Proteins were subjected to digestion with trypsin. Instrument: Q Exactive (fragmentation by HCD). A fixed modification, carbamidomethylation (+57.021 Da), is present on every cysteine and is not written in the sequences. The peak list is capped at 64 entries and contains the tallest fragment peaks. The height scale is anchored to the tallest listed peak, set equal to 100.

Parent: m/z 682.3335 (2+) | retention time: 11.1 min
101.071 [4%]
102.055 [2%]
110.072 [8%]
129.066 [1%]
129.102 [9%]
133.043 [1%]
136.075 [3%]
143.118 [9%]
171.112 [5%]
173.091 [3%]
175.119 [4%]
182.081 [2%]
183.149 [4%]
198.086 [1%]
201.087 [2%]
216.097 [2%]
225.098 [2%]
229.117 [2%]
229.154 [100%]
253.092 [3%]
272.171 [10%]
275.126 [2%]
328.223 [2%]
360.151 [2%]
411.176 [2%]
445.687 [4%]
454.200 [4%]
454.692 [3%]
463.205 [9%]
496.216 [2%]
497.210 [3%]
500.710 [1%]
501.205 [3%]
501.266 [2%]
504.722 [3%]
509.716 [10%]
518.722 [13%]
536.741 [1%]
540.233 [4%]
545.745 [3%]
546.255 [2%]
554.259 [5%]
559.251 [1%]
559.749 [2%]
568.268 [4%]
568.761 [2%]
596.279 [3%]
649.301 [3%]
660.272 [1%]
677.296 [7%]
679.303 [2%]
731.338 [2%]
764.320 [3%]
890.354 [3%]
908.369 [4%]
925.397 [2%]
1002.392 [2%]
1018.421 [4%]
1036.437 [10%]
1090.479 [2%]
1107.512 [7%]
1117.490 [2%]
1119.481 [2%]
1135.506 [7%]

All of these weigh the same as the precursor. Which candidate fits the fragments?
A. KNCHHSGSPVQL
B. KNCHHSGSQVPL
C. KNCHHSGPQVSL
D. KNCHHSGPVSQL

B, which is KNCHHSGSQVPL. b and y ions matched in the spectrum: 6 for A, 11 for B, 4 for C and 4 for D.

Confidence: 99%
Peak assignments: 101.07 -> Q immonium | 110.07 -> H immonium | 133.04 -> C(cam) immonium | 198.09 -> SQ-18 internal | 216.10 -> SQ internal | 225.10 -> HS internal | 229.15 -> y2 | 275.13 -> HH internal | 328.22 -> y3 | 360.15 -> SGSQ internal | 411.18 -> b7(2+) | 445.69 -> b8-18(2+) | 454.69 -> b8(2+) | 509.72 -> b9-18(2+) | 518.72 -> b9(2+) | 540.23 -> b4 | 559.25 -> b10-18(2+) | 559.75 -> b10-18(2+) M+1 | 649.30 -> a5 | 660.27 -> b5-17 | 677.30 -> b5 | 764.32 -> b6 | 908.37 -> b8 | 1018.42 -> b9-18 | 1036.44 -> b9 | 1107.51 -> a10 | 1117.49 -> b10-18 | 1135.51 -> b10